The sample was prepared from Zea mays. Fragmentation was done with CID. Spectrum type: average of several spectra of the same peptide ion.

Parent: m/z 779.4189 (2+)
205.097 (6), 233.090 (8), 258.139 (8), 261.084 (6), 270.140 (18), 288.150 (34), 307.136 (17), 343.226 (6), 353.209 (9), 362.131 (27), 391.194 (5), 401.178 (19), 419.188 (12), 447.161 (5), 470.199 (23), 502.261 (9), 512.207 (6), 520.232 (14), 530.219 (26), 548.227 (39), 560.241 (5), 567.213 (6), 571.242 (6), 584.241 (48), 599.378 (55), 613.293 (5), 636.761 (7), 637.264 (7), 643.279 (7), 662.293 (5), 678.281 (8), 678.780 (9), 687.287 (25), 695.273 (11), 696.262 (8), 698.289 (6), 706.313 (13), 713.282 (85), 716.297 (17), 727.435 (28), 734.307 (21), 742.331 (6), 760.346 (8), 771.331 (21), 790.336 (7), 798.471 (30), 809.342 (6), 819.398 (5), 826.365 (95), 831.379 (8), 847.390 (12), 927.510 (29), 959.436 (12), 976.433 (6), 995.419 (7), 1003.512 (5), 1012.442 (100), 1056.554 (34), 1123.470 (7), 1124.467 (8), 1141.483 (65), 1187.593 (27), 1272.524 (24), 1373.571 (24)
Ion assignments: 599.378 y5, 727.435 y6 +Q, 798.471 y7 +A, 927.510 y8 +E, 1056.554 y9 +E, 1187.593 y10 +M, 258.139 b3 +VAS, 502.261 b5 +IM, 760.346 b7 +EE, 831.379 b8 +A, 959.436 b9 +Q, 353.209 b4-18, 613.293 b6-18, 742.331 b7-18
Candidates:
  VASIMEEAQPLLTR, 99%
Molecular formula: C67H116N18O22S; Monoisotopic mass: 1556.8232 Da; Intensity explained: 22%; Bond coverage: 7 of 13; Order taken from the database: V1-S3, P10-R14